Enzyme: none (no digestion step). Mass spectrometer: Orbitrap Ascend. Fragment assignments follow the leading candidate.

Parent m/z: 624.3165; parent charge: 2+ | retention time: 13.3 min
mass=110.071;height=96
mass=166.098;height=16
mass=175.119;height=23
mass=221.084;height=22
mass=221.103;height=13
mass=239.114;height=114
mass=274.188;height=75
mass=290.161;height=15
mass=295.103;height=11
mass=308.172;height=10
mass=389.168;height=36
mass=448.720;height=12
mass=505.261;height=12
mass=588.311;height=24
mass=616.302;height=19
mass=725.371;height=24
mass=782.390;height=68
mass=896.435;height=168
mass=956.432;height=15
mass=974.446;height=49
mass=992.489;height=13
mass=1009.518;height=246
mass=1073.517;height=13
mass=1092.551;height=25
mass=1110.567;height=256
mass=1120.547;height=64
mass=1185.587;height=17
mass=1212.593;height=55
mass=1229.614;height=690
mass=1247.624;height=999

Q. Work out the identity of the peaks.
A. 175.119: y1 | 274.188: y2 | 588.311: y5 | 725.371: y6 | 782.390: y7 | 896.435: y8 | 448.720: y8++ | 1009.518: y9 | 505.261: y9++ | 1110.567: y10 | 239.114: b2 | 974.446: b9 | 1073.517: b10 | 992.489: y9-NH3 | 1092.551: y10-H2O | 221.103: b2-H2O | 956.432: b9-H2O | 1247.624: precursor | 110.071: immonium H

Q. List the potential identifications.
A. HTINGHNAEVR
How sure: 99%
Also possible: none close